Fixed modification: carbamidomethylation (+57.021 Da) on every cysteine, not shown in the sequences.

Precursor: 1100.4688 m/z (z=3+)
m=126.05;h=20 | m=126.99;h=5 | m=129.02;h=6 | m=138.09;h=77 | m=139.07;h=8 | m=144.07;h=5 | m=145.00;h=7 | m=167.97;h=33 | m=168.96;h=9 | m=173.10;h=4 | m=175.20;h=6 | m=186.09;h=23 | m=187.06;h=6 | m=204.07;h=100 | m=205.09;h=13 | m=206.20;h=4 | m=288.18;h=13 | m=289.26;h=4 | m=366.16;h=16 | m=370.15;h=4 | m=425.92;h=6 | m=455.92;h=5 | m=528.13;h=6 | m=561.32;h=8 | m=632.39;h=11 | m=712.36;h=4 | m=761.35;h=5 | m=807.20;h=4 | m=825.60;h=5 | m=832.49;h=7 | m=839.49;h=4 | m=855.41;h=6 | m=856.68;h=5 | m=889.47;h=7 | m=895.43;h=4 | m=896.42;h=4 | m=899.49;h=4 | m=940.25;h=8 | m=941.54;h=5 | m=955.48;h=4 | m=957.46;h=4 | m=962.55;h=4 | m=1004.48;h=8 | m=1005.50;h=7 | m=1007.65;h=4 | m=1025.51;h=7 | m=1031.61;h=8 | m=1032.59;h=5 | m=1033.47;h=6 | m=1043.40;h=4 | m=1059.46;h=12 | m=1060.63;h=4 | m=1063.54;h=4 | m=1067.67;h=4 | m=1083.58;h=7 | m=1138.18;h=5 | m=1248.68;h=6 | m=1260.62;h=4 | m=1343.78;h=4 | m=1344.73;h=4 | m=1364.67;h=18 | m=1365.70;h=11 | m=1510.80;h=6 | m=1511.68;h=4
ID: TAMSTPHVAEPAENDQDEQDEN[Deamidated]GAEASADLR (prob. 98%)
Modifications: deamidation on N22
Chemical formula: C131H203N39O59S
Calculated monoisotopic mass: 3298.3804 Da
Mass error: +1.3 ppm
Backbone bonds with an ion: 12 of 30
Species: Sus scrofa
Matched peaks:
m=126.05;h=20 "none" | m=126.99;h=5 "none" | m=129.02;h=6 "none" | m=138.09;h=77 "none" | m=139.07;h=8 "none" | m=144.07;h=5 "none" | m=145.00;h=7 "none" | m=167.97;h=33 "none" | m=168.96;h=9 "none" | m=173.10;h=4 "b2" | m=175.20;h=6 "y1" | m=186.09;h=23 "none" | m=187.06;h=6 "none" | m=204.07;h=100 "none" | m=205.09;h=13 "none" | m=206.20;h=4 "none" | m=288.18;h=13 "y2" | m=289.26;h=4 "none" | m=366.16;h=16 "none" | m=370.15;h=4 "none" | m=425.92;h=6 "none" | m=455.92;h=5 "none" | m=528.13;h=6 "none" | m=561.32;h=8 "y5" | m=632.39;h=11 "y6" | m=712.36;h=4 "none" | m=761.35;h=5 "y7" | m=807.20;h=4 "none" | m=825.60;h=5 "none" | m=832.49;h=7 "y8" | m=839.49;h=4 "none" | m=855.41;h=6 "none" | m=856.68;h=5 "none" | m=889.47;h=7 "y9" | m=895.43;h=4 "none" | m=896.42;h=4 "none" | m=899.49;h=4 "none" | m=940.25;h=8 "none" | m=941.54;h=5 "none" | m=955.48;h=4 "none" | m=957.46;h=4 "none" | m=962.55;h=4 "b18^2" | m=1004.48;h=8 "y10" | m=1005.50;h=7 "none" | m=1007.65;h=4 "none" | m=1025.51;h=7 "b10" | m=1031.61;h=8 "none" | m=1032.59;h=5 "none" | m=1033.47;h=6 "none" | m=1043.40;h=4 "none" | m=1059.46;h=12 "none" | m=1060.63;h=4 "none" | m=1063.54;h=4 "none" | m=1067.67;h=4 "none" | m=1083.58;h=7 "none" | m=1138.18;h=5 "y21^2" | m=1248.68;h=6 "y12" | m=1260.62;h=4 "none" | m=1343.78;h=4 "none" | m=1344.73;h=4 "none" | m=1364.67;h=18 "none" | m=1365.70;h=11 "none" | m=1510.80;h=6 "none" | m=1511.68;h=4 "none"

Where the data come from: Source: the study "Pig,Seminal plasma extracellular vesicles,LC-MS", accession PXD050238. The specimen is from Sus scrofa domesticus. Sample details: strain: Yorkshire; material: seminal plasma extracellular vesicles; extract: ultracentrifugation-isolated vesicles, urea lysis, FASP trypsin digest. Proteolytic enzyme: trypsin. Data were collected with HCD fragmentation on Orbitrap Fusion. The fragment scans are low resolution (about ±0.5 m/z).